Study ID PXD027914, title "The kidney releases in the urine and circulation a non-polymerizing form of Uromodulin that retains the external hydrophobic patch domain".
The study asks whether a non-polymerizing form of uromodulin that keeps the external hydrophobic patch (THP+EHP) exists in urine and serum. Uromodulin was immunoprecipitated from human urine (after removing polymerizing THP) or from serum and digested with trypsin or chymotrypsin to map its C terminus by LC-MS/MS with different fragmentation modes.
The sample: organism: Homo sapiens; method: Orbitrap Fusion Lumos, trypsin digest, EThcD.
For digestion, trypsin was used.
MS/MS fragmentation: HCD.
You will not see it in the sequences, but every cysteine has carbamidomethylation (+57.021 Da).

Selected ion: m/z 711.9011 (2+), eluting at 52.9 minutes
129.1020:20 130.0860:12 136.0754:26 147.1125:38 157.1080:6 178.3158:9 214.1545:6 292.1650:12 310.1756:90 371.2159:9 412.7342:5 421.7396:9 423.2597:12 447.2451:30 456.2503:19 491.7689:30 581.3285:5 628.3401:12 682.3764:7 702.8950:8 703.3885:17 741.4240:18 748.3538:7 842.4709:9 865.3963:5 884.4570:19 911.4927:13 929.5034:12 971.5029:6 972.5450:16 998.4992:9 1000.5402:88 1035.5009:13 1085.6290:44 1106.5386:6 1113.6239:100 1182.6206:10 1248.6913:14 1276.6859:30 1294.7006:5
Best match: RQETLLTSAIYK
Chance of being right: 99%
Next best: none close
PTMs: none
Chemical formula: C63H107N17O20
Calculated mass: 1421.7878 Da
Mass error: -0.1 ppm
Bonds covered: 7 of 11
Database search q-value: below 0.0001
Peak assignments: 129.10 is y1-H2O; 130.09 is y1-NH3; 136.08 is imm Y; 147.11 is y1; 292.17 is y2-H2O; 310.18 is y2; 371.22 is b6++; 412.73 is b7-H2O++; 421.74 is b7++; 423.26 is y3; 456.25 is b8-H2O++; 491.77 is b9-H2O++; 581.33 is y5; 628.34 is b5; 682.38 is y6; 702.90 is p-H2O++; 703.39 is p-NH3++; 741.42 is b6; 842.47 is b7; 911.49 is b8-H2O; 929.50 is b8; 972.55 is a9; 1000.54 is b9; 1085.63 is a10; 1113.62 is b10; 1248.69 is y11-H2O; 1276.69 is b11